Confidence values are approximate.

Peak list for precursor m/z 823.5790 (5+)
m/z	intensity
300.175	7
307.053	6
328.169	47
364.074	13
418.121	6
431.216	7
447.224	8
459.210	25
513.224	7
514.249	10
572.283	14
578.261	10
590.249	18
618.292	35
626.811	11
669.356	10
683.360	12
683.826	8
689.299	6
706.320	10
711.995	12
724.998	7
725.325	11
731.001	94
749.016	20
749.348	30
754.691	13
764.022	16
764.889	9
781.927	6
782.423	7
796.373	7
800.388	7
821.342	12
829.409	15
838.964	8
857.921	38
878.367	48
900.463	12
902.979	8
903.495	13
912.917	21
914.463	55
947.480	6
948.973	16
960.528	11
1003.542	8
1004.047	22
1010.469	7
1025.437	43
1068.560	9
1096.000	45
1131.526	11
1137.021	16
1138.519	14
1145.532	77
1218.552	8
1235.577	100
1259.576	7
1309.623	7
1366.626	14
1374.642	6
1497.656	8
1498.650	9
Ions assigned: 447.224 (y4), 578.261 (y5), 706.320 (y6), 821.342 (y7), 878.367 (y8), 1025.437 (y9), 513.224 (y9²⁺), 1138.519 (y10), 1235.577 (y11), 618.292 (y11²⁺), 1366.626 (y12), 626.811 (b12²⁺), 683.360 (b13²⁺), 764.889 (b14²⁺), 829.409 (b15²⁺), 857.921 (b16²⁺), 572.283 (b16³⁺), 914.463 (b17²⁺), 1374.642 (b25²⁺), 689.299 (y6-NH3), 1218.552 (y11-NH3)
Interpretation: TRAFITHSGSHGIYEGIC[Carbamidomethyl]NGVPM[Oxidation]VM[Oxidation]MPLFGDQMDNAK [medium, 80%]
Observed mass: 4112.859 Da

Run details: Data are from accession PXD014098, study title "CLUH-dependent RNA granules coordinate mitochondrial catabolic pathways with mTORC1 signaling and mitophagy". Taxon: Mus musculus. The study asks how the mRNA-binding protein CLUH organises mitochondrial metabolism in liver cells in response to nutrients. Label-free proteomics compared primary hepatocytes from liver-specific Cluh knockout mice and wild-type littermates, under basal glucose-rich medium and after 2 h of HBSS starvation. Conditions of this sample: material: primary hepatocytes; genotype: liver-specific Cluh knockout. The proteins had been digested by trypsin. The mass spectrometer used was Q Exactive, with HCD as the fragmentation method.